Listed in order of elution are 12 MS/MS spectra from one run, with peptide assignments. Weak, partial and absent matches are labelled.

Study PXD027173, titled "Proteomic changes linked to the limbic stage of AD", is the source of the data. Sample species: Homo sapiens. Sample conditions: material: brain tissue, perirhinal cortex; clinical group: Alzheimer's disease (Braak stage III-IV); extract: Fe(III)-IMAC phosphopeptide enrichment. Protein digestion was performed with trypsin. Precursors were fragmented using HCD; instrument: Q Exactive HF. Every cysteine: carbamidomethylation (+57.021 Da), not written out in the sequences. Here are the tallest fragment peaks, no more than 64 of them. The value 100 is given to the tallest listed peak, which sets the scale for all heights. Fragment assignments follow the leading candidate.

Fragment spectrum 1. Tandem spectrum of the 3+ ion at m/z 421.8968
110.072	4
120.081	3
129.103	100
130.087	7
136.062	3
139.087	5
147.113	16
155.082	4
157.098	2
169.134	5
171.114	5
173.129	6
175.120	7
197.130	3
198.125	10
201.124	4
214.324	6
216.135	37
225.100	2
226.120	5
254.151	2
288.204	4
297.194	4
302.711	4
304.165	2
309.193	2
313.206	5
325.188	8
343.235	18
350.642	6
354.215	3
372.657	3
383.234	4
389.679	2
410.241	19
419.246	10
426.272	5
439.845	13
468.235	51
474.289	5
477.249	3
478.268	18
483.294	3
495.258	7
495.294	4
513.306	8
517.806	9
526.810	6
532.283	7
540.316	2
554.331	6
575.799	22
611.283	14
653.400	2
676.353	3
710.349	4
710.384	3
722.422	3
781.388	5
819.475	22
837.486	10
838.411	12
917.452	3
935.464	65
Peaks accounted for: 147.113 = y1 +K | 343.235 = y3 +PV | 611.283 = y5 +S(ph)T | 710.349 = y6 +V | 781.388 = y7 +A | 838.411 = y8 +G | 935.464 = y9 +P | 468.235 = y9²⁺ | 532.283 = y10²⁺ +K | 575.799 = y11²⁺ +S | 201.124 = b2 +IS | 426.272 = b4 +KP | 483.294 = b5 +G | 554.331 = b6 +A | 653.400 = b7 +V | 129.103 = y1-H2O | 130.087 = y1-NH3 | 513.306 = y5-H3PO4 | 837.486 = y9-H3PO4 | 917.452 = y9-H2O | 419.246 = y9-H3PO4²⁺ | 526.810 = y11-H3PO4²⁺ | 722.422 = b8-H3PO4 | 173.129 = a2 | 155.082 = internal-PG | 169.134 = internal-PV-CO | 171.114 = internal-AV | 197.130 = internal-PV | 198.125 = internal-SK-H2O | 216.135 = internal-SK | 226.120 = internal-PGA | 325.188 = internal-PGAV | 354.215 = internal-KPGA
Sequence: ISKPGAVS(ph)TPVK [50%]; ISKPGAVST(ph)PVK [50%]

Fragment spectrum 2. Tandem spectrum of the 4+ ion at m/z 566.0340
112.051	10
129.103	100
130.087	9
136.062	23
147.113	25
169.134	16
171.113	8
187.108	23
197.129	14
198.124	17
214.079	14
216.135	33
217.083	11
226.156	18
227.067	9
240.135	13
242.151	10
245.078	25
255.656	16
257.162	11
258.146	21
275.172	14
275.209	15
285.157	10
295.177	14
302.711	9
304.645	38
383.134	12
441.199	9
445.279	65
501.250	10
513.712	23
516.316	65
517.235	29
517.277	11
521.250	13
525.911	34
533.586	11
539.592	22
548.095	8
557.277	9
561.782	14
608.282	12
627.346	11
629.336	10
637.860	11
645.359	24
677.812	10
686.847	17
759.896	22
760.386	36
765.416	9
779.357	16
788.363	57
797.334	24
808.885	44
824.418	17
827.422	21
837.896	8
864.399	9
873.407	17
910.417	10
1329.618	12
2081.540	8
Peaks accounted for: 147.113 = y1 +K | 275.172 = y2 +Q | 445.279 = y4 +GL | 516.316 = y5 +A | 645.359 = y6 +E | 760.386 = y7 +D | 1329.618 = y12 | 827.422 = y15²⁺ +PVK | 216.135 = b2 +SK | 383.134 = b3 +S(ph) | 608.282 = b5 +PK | 304.645 = b5²⁺ | 629.336 = b11²⁺ | 686.847 = b12²⁺ +D | 501.250 = b13³⁺ +E | 808.885 = b14²⁺ +D | 539.592 = b14³⁺ | 873.407 = b15²⁺ +E | 129.103 = y1-H2O | 130.087 = y1-NH3 | 257.162 = y2-H2O | 258.146 = y2-NH3 | 627.346 = y6-H2O | 198.124 = b2-H2O | 285.157 = b3-H3PO4 | 255.656 = b5-H3PO4²⁺ | 637.860 = b12-H3PO4²⁺ | 759.896 = b14-H3PO4²⁺ | 824.418 = b15-H3PO4²⁺ | 864.399 = b15-H2O²⁺ | 561.782 = p-NH3⁴⁺ | 169.134 = internal-PV-CO | 171.113 = internal-GL | 197.129 = internal-PV | 217.083 = internal-ED-CO | 226.156 = internal-PK | 227.067 = internal-ED-H2O | 242.151 = internal-LQ | 245.078 = internal-ED | 441.199 = internal-PVED | 521.250 = internal-KS(ph)PK
Sequence: SKS(ph)PKPVKPVEDEDEAGLQK [85%]; S(ph)KSPKPVKPVEDEDEAGLQK [15%]

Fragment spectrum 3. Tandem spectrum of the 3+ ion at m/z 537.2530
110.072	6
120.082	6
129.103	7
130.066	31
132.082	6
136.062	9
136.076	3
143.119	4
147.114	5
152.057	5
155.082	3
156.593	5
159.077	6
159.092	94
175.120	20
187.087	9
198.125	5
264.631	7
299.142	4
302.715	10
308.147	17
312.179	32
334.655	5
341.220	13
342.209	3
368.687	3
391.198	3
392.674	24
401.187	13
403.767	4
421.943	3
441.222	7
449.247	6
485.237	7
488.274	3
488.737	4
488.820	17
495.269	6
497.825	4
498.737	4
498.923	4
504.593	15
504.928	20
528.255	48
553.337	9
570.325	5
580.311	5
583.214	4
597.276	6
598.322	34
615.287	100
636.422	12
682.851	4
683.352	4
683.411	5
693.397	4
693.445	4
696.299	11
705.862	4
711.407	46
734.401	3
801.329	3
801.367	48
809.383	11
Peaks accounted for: 175.120 = y1 +R | 312.179 = y2 +H | 156.593 = y2²⁺ | 441.222 = y3 +E | 528.255 = y4 +S | 264.631 = y4²⁺ | 615.287 = y5 +S | 308.147 = y5²⁺ | 801.367 = y6 +W | 401.187 = y6²⁺ | 159.077 = b2 +TG | 583.214 = b5 +S(ph)KE | 696.299 = b6 +L | 809.383 = b7 +L | 597.276 = y5-H2O | 299.142 = y5-H2O²⁺ | 392.674 = y6-NH3²⁺ | 705.862 = y12-H3PO4²⁺ | 485.237 = b5-H3PO4 | 598.322 = b6-H3PO4 | 711.407 = b7-H3PO4 | 449.247 = b8-H3PO4²⁺ | 504.593 = p-H3PO4³⁺ | 110.072 = immonium H | 159.092 = immonium W | 504.928 = p-H3PO4³⁺+i
Sequence: TGS(ph)KELLWSSEHR [98%]

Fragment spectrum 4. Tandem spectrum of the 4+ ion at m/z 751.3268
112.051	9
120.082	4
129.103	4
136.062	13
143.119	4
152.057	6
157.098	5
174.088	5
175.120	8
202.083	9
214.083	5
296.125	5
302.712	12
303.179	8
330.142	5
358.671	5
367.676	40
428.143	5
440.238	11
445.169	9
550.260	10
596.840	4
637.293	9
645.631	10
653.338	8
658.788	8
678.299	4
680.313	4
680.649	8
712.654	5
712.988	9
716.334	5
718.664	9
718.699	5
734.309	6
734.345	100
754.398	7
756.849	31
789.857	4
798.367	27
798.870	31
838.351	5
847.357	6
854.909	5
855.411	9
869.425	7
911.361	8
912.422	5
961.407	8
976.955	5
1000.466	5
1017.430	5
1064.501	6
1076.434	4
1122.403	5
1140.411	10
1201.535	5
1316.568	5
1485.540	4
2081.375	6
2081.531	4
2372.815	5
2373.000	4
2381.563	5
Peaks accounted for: 175.120 = y1 +R | 550.260 = y6 | 637.293 = y7 +S | 734.345 = y8 +P | 367.676 = y8²⁺ | 1064.501 = y12 | 1140.411 = b10 | 716.334 = y8-H2O | 358.671 = y8-H2O²⁺ | 1122.403 = b10-H2O | 911.361 = b17-H2O²⁺ | 1076.434 = b21-H2O²⁺
Sequence: EDKS(ph)PSEESAPTTSPESVSGSVPSSGSSGR [50%]; EDKSPS(ph)EESAPTTSPESVSGSVPSSGSSGR [10%]

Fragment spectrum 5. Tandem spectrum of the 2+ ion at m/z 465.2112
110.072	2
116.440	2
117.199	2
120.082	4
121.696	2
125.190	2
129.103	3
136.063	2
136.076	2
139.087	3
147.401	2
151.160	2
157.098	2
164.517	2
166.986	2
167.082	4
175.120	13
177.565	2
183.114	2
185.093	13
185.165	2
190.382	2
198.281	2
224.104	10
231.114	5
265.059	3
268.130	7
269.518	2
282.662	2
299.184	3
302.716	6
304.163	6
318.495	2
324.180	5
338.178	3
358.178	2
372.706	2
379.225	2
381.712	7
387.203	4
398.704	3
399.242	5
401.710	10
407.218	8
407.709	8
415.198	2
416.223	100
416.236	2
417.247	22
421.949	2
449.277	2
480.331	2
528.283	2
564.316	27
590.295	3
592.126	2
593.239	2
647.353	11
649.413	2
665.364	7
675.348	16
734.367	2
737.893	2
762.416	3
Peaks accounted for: 175.120 = y1 +R | 304.163 = y2 +E | 417.247 = y3 +L | 564.316 = y4 +F | 282.662 = y4²⁺ | 665.364 = y5 +T | 762.416 = y6 +P | 381.712 = y6²⁺ | 265.059 = b2 +S(ph)P | 647.353 = y5-H2O | 324.180 = y5-H2O²⁺ | 372.706 = y6-H2O²⁺ | 167.082 = b2-H3PO4 | 268.130 = b3-H3PO4 | 415.198 = b4-H3PO4 | 528.283 = b5-H3PO4 | 416.223 = p-H3PO4²⁺ | 120.082 = immonium F
Sequence: S(ph)PTFLER [99%]

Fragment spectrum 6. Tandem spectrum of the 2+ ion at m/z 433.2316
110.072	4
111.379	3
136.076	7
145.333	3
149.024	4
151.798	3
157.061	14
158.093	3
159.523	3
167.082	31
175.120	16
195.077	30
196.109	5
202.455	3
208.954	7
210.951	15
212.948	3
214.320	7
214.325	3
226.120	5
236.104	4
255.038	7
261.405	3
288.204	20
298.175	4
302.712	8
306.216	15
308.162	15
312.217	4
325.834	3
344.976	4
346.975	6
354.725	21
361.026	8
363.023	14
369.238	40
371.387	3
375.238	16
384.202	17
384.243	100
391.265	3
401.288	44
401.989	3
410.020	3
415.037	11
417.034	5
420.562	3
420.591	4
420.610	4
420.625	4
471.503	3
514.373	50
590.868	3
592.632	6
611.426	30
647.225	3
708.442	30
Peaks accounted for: 175.120 = y1 +R | 288.204 = y2 +L | 401.288 = y3 +L | 514.373 = y4 +L | 611.426 = y5 +P | 306.216 = y5²⁺ | 255.038 = b2 +SS(ph) | 158.093 = y1-NH3 | 157.061 = b2-H3PO4 | 384.243 = p-H3PO4²⁺
Sequence: SS(ph)PLLLR [65%]; S(ph)SPLLLR [35%]

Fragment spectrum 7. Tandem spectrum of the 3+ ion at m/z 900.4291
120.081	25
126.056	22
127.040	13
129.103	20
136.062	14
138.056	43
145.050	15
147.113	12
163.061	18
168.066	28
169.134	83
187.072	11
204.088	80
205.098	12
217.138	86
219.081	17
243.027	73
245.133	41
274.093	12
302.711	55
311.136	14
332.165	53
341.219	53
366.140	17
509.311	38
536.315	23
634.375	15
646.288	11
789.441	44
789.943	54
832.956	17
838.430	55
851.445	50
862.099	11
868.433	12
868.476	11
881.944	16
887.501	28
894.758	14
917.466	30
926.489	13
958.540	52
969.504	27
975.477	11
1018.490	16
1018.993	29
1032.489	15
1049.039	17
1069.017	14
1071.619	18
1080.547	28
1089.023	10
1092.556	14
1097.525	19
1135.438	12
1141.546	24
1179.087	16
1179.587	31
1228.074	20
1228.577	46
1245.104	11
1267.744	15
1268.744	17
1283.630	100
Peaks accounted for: 147.113 = y1 +K | 341.219 = y3 +PP | 509.311 = y5 +PA | 887.501 = y8 +SYK | 958.540 = y9 +A | 1071.619 = y10 +L | 536.315 = y10²⁺ | 1267.744 = y12 +PV | 634.375 = y12²⁺ | 838.430 = y16²⁺ | 881.944 = y17²⁺ +S | 917.466 = y18²⁺ +A | 1018.490 = y20²⁺ +SD | 1069.017 = y21²⁺ +T | 1097.525 = y22²⁺ +G | 1228.074 = y25²⁺ +SSS | 245.133 = b2 +LM | 332.165 = b3 +S | 129.103 = y1-H2O | 789.441 = y16-H3PO4²⁺ | 832.956 = y17-H3PO4²⁺ | 868.476 = y18-H3PO4²⁺ | 969.504 = y20-H3PO4²⁺ | 1089.023 = y22-NH3²⁺ | 1179.087 = y25-H3PO4²⁺ | 646.288 = b7-H2O | 217.138 = a2 | 894.758 = p-NH3³⁺ | 187.072 = internal-DA | 219.081 = internal-MS | 789.943 = y16-H3PO4²⁺+i | 1018.993 = y20²⁺+i | 1179.587 = y25-H3PO4²⁺+i | 1228.577 = y25²⁺+i | 1268.744 = y12+i
Sequence: LMSSSGTSDASPSGS(ph)PVLASYKPAPPK [75%]; LMSSSGTSDASPS(ph)GSPVLASYKPAPPK [20%]

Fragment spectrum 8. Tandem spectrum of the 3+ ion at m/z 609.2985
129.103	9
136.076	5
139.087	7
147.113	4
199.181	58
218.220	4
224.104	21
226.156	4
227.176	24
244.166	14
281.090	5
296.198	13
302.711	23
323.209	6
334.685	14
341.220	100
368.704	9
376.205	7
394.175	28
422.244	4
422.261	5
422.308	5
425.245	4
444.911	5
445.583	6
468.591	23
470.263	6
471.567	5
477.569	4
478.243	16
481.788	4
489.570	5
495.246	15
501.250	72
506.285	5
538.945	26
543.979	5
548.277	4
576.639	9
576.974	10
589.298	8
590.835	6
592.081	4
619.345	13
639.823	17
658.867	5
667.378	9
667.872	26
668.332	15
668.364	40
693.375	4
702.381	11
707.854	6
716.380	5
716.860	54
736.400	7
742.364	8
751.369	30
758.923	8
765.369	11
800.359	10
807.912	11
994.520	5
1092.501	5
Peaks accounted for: 147.113 = y1 +K | 244.166 = y2 +P | 341.220 = y3 +P | 470.263 = y4 +E | 668.364 = y6 +PT | 334.685 = y6²⁺ | 589.298 = y10²⁺ | 639.823 = y11²⁺ +T | 668.332 = y12²⁺ +G | 716.860 = y13²⁺ +P | 478.243 = y13³⁺ | 800.359 = y14²⁺ +S(ph) | 227.176 = b2 +LL | 394.175 = b3 +S(ph) | 129.103 = y1-H2O | 226.156 = y2-H2O | 323.209 = y3-H2O | 376.205 = y7-H3PO4²⁺ | 590.835 = y11-H3PO4²⁺ | 619.345 = y12-H3PO4²⁺ | 667.872 = y13-H3PO4²⁺ | 707.854 = y13-H2O²⁺ | 751.369 = y14-H3PO4²⁺ | 807.912 = y15-H3PO4²⁺ | 296.198 = b3-H3PO4 | 199.181 = a2 | 576.639 = p-H3PO4³⁺ | 281.090 = internal-LS(ph) | 576.974 = p-H3PO4³⁺+i
Sequence: LLS(ph)PGTSKIT(ph)PTEPPK [85%]; LLS(ph)PGTS(ph)KITPTEPPK [10%]

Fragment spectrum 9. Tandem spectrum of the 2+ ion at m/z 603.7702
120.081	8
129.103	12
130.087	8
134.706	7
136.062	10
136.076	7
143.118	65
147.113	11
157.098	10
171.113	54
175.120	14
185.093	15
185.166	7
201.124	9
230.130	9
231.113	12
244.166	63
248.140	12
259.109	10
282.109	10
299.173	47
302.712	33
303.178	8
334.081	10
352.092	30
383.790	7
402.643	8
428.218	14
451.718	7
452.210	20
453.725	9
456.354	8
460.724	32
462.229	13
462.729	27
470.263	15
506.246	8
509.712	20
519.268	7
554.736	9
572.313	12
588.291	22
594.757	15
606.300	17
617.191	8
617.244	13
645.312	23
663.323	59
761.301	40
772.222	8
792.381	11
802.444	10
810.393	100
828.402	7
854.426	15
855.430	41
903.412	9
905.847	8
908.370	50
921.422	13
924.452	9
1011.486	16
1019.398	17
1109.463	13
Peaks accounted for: 175.120 = y1 +R | 303.178 = y2 +Q | 617.244 = y4 +S(ph)F | 761.301 = y6 +GS | 908.370 = y7 +F | 171.113 = b2 +GL | 299.173 = b3 +Q | 519.268 = y4-H3PO4 | 606.300 = y5-H3PO4 | 663.323 = y6-H3PO4 | 810.393 = y7-H3PO4 | 1019.398 = y8-NH3 | 509.712 = y8-H2O²⁺ | 143.118 = a2 | 120.081 = immonium F
Sequence: GLQFGSS(ph)FQR [98%]

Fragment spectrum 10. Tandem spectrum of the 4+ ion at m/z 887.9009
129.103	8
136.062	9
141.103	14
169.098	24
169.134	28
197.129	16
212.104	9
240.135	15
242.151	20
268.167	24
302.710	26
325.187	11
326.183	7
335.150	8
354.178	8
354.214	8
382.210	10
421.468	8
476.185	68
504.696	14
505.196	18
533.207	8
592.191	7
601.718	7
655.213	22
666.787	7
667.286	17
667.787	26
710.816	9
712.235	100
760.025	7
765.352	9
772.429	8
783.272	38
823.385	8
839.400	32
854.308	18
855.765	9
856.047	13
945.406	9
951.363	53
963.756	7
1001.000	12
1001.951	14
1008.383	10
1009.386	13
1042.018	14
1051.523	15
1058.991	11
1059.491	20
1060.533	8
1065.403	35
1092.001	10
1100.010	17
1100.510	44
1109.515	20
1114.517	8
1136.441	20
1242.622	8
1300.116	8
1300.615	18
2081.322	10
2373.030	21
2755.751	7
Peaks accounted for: 335.150 = y2 +CR | 655.213 = y4 +CC | 712.235 = y5 +G | 783.272 = y6 +A | 854.308 = y7 +A | 951.363 = y8 +P | 476.185 = y8²⁺ | 1008.383 = y9 +G | 504.696 = y9²⁺ | 1065.403 = y10 +G | 533.207 = y10²⁺ | 1136.441 = y11 +A | 666.787 = y13²⁺ +PV | 242.151 = b2 +LQ | 945.406 = b18²⁺ | 1001.951 = b19²⁺ +L | 1100.010 = b21-H2O²⁺ | 1100.510 = b21-NH3²⁺ | 141.103 = internal-PA-CO | 169.098 = internal-PA | 169.134 = internal-PV-CO | 197.129 = internal-PV | 212.104 = internal-GGP | 240.135 = internal-PAA | 268.167 = internal-PVA | 325.187 = internal-PVAG | 382.210 = internal-PVAGG
Sequence: LQLGTS(ph)QEGQGQTASHGELLTPVAGGPAAGCCCR [35%]; LQLGT(ph)SQEGQGQTASHGELLTPVAGGPAAGCCCR [20%]; LQLGTSQEGQGQTAS(ph)HGELLTPVAGGPAAGCCCR [20%]; LQLGTSQEGQGQT(ph)ASHGELLTPVAGGPAAGCCCR [10%]

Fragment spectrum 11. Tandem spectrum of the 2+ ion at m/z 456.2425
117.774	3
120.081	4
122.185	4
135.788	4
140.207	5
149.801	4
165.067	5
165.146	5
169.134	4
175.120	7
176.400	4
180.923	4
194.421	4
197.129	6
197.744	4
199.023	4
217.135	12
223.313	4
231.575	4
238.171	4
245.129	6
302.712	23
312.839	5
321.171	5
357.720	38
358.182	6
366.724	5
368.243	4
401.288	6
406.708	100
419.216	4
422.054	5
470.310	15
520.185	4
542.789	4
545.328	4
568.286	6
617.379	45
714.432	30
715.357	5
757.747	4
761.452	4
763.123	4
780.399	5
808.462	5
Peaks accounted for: 175.120 = y1 +R | 401.288 = y3 +LL | 568.286 = y4 +S(ph) | 715.357 = y5 +F | 358.182 = y5²⁺ | 406.708 = y6²⁺ +P | 197.129 = b2 +VP | 470.310 = y4-H3PO4 | 617.379 = y5-H3PO4 | 714.432 = y6-H3PO4 | 357.720 = y6-H3PO4²⁺ | 169.134 = a2 | 217.135 = internal-PF-CO | 245.129 = internal-PF | 120.081 = immonium F
Sequence: VPFS(ph)LLR [99%]

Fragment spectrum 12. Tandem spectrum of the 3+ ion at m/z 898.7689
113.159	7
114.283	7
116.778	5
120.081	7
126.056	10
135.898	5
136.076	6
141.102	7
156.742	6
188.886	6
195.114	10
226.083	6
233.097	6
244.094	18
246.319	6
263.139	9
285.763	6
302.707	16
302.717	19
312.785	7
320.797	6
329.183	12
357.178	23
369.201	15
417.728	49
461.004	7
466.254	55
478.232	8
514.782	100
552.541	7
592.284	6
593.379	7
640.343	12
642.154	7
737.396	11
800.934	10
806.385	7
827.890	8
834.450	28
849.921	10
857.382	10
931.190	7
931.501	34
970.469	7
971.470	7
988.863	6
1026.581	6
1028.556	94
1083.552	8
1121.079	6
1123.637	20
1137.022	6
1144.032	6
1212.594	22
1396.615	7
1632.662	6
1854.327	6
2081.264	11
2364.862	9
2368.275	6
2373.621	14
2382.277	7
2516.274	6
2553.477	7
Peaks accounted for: 640.343 = y6 | 737.396 = y7 +P | 369.201 = y7²⁺ | 834.450 = y8 +P | 417.728 = y8²⁺ | 931.501 = y9 +P | 466.254 = y9²⁺ | 1028.556 = y10 +P | 514.782 = y10²⁺ | 244.094 = b3-H3PO4 | 357.178 = b4-H3PO4 | 195.114 = internal-PP
Sequence: S(ph)SSLPGTACLEQLLEPPPPPAEPAR [35%]; SSS(ph)LPGTACLEQLLEPPPPPAEPAR [25%]; SS(ph)SLPGTACLEQLLEPPPPPAEPAR [20%]; SSSLPGT(ph)ACLEQLLEPPPPPAEPAR [10%]